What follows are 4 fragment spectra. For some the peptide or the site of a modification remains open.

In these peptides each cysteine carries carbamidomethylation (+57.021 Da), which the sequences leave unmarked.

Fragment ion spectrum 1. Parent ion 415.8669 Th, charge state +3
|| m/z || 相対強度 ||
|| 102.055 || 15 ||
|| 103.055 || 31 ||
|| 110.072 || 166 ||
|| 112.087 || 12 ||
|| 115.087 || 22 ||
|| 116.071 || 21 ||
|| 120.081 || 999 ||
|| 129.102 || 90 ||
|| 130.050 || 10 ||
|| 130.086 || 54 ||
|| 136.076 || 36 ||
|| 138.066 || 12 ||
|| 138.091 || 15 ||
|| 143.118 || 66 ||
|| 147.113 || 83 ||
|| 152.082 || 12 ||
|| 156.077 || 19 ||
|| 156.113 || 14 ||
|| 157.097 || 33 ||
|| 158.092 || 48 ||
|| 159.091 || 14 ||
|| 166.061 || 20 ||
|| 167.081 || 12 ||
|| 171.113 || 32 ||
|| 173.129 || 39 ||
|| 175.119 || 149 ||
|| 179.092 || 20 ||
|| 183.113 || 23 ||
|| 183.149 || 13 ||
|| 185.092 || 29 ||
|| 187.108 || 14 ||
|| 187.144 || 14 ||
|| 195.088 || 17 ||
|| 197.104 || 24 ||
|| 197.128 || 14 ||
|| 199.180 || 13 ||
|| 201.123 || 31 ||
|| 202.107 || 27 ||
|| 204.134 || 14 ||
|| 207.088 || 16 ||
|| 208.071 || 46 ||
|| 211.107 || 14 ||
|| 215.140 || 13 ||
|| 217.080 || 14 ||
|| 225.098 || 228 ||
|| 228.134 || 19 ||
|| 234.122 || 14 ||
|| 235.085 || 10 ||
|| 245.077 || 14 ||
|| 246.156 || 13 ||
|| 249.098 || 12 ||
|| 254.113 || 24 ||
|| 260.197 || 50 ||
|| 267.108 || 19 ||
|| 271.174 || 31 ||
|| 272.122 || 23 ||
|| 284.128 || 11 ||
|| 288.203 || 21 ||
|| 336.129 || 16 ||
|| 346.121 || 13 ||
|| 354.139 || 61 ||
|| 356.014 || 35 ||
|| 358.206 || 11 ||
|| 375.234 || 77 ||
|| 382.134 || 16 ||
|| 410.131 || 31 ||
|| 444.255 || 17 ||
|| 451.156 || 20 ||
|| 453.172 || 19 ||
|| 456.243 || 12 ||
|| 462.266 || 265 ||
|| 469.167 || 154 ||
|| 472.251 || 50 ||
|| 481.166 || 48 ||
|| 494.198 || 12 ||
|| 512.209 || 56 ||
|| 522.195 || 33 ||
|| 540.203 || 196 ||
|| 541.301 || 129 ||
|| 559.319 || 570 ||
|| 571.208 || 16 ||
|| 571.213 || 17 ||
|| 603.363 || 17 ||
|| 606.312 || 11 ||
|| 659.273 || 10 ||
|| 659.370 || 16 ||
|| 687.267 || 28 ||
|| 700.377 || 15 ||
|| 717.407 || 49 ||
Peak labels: no ion series assigned
ID: no reliable match

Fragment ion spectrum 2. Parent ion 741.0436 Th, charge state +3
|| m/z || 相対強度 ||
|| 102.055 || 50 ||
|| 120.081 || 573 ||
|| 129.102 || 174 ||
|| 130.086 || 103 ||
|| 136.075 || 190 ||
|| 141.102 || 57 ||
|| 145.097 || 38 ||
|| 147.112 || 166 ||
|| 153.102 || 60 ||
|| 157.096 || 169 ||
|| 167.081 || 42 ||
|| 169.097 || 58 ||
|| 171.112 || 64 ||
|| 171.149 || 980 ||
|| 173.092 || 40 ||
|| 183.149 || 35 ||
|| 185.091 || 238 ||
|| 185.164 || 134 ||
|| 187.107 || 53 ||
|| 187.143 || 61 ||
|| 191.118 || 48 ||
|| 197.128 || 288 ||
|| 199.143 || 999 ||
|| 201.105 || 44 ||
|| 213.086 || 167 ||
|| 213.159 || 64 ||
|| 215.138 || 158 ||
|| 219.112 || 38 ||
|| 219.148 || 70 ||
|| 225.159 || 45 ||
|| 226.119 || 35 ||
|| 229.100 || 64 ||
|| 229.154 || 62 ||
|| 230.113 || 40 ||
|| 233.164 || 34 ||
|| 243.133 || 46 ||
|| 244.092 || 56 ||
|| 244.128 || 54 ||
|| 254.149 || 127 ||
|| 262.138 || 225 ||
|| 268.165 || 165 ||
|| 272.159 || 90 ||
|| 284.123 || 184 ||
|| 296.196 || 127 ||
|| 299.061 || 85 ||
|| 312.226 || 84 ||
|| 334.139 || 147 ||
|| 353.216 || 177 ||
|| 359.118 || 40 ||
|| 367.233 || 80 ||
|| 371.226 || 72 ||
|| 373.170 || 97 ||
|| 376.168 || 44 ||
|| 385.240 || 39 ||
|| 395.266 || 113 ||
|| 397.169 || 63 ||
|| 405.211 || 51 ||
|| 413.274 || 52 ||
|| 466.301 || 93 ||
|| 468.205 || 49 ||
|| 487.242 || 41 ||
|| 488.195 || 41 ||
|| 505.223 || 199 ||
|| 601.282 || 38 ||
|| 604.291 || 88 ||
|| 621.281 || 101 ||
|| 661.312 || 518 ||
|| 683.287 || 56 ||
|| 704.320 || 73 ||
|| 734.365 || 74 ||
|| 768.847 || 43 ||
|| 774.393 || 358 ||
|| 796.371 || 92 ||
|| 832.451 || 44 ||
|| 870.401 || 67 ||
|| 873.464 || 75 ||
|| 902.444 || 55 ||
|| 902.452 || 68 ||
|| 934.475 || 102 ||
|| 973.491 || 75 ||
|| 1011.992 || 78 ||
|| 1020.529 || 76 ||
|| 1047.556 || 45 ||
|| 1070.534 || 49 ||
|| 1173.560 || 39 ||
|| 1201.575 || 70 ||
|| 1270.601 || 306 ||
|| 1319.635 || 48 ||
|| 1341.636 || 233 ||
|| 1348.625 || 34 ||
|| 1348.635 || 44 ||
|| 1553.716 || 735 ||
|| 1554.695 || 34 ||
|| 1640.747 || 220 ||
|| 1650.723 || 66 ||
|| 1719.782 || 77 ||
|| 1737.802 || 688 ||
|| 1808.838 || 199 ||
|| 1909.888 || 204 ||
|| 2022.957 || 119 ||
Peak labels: no ion series assigned
ID: no reliable match

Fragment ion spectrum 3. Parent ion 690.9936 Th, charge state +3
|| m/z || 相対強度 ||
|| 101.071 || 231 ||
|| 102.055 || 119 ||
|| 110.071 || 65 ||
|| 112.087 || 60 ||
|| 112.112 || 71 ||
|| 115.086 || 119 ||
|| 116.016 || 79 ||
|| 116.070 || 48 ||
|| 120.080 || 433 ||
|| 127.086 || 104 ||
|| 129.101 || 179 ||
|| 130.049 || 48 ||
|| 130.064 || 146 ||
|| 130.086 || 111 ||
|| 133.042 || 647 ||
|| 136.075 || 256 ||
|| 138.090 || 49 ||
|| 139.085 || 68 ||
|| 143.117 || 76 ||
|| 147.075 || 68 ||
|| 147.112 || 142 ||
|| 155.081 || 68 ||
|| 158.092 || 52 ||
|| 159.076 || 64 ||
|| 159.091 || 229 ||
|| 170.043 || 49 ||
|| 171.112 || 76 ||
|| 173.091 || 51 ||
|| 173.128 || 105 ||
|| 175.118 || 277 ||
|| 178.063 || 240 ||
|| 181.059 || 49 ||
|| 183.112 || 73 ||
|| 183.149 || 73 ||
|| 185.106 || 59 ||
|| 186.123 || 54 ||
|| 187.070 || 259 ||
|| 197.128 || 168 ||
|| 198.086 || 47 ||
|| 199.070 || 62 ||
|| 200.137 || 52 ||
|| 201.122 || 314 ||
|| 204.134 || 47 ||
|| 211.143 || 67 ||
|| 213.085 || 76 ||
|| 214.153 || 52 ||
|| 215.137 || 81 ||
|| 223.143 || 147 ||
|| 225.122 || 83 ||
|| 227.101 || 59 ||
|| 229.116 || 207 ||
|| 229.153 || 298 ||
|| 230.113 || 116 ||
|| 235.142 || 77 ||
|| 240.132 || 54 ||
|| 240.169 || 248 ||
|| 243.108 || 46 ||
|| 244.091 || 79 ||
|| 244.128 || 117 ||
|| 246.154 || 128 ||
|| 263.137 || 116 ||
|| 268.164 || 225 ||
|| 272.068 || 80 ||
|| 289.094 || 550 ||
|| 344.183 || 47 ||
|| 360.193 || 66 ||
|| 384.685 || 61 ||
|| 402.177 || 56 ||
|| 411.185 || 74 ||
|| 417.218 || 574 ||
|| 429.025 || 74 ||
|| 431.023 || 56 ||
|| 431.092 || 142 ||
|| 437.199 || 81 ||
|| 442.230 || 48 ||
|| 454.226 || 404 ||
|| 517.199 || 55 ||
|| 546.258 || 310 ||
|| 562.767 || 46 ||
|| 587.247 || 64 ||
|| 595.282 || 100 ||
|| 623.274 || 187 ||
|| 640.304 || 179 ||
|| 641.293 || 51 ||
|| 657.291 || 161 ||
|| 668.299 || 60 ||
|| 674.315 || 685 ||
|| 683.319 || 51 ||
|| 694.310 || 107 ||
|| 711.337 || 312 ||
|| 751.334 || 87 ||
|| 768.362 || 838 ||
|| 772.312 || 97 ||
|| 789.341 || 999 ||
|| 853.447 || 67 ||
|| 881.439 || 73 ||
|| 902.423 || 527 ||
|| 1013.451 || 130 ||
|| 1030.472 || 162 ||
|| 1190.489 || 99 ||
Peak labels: imm(Q) = 101.071, imm(E) = 102.055, imm(R-NH3) = 112.087, a(1) = 127.086, imm(C(cam)) = 133.042, int LG-CO = 143.117, b(1) = 155.081, y(1)-NH3 = 158.092, int GE-CO = 159.076, imm(W) = 159.091, int LG = 171.112, y(1) = 175.118, int GE = 187.070, int LD-CO = 201.122, int LD = 229.116, a(2) = 240.169, int GNA = 243.108, int DQ = 244.091, y(2) = 246.154, b(2) = 268.164, int CQ = 289.094, y(3) = 360.193, int LCQ = 402.177, y(4) = 417.218, b(4)-NH3 = 437.199, b(4) = 454.226, int CQLD = 517.199, y(5) = 546.258, y(10)-NH3 2+ = 587.247, b(5)-NH3 = 623.274, b(5) = 640.304, y(6)-NH3 = 657.291, y(6) = 674.315, b(6)-NH3 = 694.310, b(6) = 711.337, b(7)-NH3 = 751.334, b(7) = 768.362, y(7)-NH3 = 772.312, y(7) = 789.341, a(8) = 853.447, b(8) = 881.439, y(8) = 902.423, y(9)-NH3 = 1013.451, y(9) = 1030.472
ID: [+26.0157]-QLGEWAGLCQLDQEGNAR (confidence 90%)
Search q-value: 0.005

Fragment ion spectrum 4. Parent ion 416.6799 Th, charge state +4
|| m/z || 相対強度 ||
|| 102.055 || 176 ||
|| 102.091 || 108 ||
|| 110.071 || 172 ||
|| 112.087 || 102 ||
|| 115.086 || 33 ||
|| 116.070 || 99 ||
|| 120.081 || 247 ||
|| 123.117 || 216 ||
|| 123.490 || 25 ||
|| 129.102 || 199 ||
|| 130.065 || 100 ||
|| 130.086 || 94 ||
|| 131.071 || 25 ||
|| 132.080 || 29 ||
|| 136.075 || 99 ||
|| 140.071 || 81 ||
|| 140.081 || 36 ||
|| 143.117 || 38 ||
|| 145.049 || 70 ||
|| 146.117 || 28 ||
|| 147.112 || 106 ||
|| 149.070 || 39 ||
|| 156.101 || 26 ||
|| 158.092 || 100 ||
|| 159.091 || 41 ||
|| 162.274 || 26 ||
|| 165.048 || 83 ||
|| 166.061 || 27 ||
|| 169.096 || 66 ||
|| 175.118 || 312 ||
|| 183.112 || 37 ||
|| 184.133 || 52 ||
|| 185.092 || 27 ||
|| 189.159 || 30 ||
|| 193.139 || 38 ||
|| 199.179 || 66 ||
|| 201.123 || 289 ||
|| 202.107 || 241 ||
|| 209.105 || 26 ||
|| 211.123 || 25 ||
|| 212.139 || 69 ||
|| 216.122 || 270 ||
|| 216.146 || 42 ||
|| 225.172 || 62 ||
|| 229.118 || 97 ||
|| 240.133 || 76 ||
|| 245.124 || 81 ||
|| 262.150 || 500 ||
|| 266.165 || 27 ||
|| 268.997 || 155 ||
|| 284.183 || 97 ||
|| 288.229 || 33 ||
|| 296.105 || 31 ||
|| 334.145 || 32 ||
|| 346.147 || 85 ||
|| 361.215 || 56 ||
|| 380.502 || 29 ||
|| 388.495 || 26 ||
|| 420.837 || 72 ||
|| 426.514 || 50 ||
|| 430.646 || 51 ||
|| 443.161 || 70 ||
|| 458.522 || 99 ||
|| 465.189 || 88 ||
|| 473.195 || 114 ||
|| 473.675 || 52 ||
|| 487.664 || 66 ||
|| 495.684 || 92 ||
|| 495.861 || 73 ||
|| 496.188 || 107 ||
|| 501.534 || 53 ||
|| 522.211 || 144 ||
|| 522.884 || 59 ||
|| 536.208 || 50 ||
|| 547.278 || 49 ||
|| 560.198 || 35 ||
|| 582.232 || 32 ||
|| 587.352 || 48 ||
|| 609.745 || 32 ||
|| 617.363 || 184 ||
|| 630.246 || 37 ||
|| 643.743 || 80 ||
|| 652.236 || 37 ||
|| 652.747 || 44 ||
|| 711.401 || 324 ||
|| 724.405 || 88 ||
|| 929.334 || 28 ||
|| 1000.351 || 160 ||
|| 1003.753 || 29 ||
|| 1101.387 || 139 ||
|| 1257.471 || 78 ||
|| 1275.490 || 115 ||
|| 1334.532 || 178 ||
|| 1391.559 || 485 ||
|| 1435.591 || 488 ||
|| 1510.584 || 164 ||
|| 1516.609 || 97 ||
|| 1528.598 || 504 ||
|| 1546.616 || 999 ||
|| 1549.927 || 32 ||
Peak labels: imm(E) = 102.055, imm(R-NH3) = 112.087, imm(F) = 120.081, y(1)-NH3 = 158.092, imm(W) = 159.091, y(1) = 175.118, a(2) = 201.123, b(2) = 229.118, y(2)-NH3 = 245.124, y(2) = 262.150, y(3) = 361.215, y(8) 2+ = 465.189, y(10) 2+ = 582.232, y(11)-H2O 2+ = 630.246, y(12) = 1334.532, y(13) = 1435.591, y(14)-H2O = 1546.616
ID: VETGNFSWASEGVSR with a calcium ion in place of two protons (+37.947 Da) (unlocalised) (confidence 90%)

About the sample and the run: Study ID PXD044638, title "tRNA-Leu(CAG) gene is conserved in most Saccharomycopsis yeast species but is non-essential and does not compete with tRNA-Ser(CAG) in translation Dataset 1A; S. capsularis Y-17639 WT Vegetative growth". Organism of origin: Saccharomycopsis capsularis. The study tests whether the conserved tRNA-Leu(CAG) gene in Saccharomycopsis yeasts leads to leucine translation of CUG codons, which are normally read as serine. This dataset holds proteomics of wild-type S. capsularis grown vegetatively on YPD agar, measured as whole cell lysates or pseudo-fractions. Cells scraped from plates, lysed and digested with LysC/trypsin using Preomics iST kit, with or without iST column fractionation; C18 nanoLC (60 or 180 min gradient) on Q Exactive, data-dependent top-12 HCD. Protease used: trypsin. Analysis was carried out on Q Exactive. Fragment m/z values are singly charged equivalents where a charge could be assigned, and as recorded otherwise.